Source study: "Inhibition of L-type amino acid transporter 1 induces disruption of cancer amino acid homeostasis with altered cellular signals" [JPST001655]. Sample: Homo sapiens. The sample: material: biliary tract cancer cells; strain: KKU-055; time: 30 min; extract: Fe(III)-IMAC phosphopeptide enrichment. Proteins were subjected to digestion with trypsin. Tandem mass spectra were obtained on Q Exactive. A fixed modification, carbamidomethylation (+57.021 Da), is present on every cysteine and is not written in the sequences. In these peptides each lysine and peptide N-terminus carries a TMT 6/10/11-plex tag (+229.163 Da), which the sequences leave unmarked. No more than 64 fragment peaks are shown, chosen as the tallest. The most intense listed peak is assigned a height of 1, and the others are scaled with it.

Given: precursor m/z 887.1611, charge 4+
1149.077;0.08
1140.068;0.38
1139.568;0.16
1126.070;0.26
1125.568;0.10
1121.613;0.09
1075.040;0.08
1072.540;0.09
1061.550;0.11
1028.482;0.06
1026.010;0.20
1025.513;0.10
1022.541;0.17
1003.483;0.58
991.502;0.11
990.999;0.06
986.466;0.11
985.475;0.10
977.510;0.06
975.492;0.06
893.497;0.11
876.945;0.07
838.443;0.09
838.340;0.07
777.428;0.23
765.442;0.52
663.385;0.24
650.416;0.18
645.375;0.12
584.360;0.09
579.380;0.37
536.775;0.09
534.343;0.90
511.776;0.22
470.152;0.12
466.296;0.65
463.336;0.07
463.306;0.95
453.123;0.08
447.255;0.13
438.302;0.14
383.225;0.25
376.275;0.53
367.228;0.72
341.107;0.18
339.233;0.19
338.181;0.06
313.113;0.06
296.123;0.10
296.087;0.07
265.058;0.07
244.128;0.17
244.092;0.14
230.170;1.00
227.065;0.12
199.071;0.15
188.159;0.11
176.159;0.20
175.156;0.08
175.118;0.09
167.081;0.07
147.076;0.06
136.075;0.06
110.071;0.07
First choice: HVIADQEVMETNRVES[Phospho]VEPS[Phospho]ENEASK, confident
Modified residues: phosphorylation on S16 and phosphorylation on S20
Chemical formula: C136[13C]8H237N37[15N]2O58P2S
Share of listed intensity explained: 72%
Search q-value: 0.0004
Organism: Homo sapiens
Observed mass: 3544.615 Da
Stretches of unproven order: M9-R13, V14-E15, S16-E21
Fragment ions:
| m/z | ion |
|---|---|
| 376.28 | y1+ |
| 463.31 | y2+ |
| 534.34 | y3+ |
| 663.39 | y4+ |
| 777.43 | y5+ |
| 367.23 | b1+ |
| 466.30 | b2+ |
| 579.38 | b3+ |
| 650.42 | b4+ |
| 765.44 | b5+ |
| 383.23 | b5++ |
| 893.50 | b6+ |
| 447.26 | b6++ |
| 1022.54 | b7+ |
| 511.78 | b7++ |
| 1121.61 | b8+ |
| 876.95 | b13++ |
| 991.00 | b15++ |
| 645.38 | y4-H2O+ |
| 975.49 | y7-H3PO4+ |
| 1072.54 | y8-H3PO4+ |
| 536.78 | y8-H3PO4++ |
| 1025.51 | b16-H3PO4++ |
| 1075.04 | b17-H3PO4++ |
| 1139.57 | b18-H3PO4++ |
| 339.23 | a1+ |
| 438.30 | a2+ |
| 244.09 | int DQ |
| 265.06 | int PS[Phospho] |
| 110.07 | H immonium |
| 230.17 | intact tag |
| 991.50 | b15++ M+1 |
| 1026.01 | b16-H3PO4++ M+1 |
| 1140.07 | b18-H3PO4++ M+1 |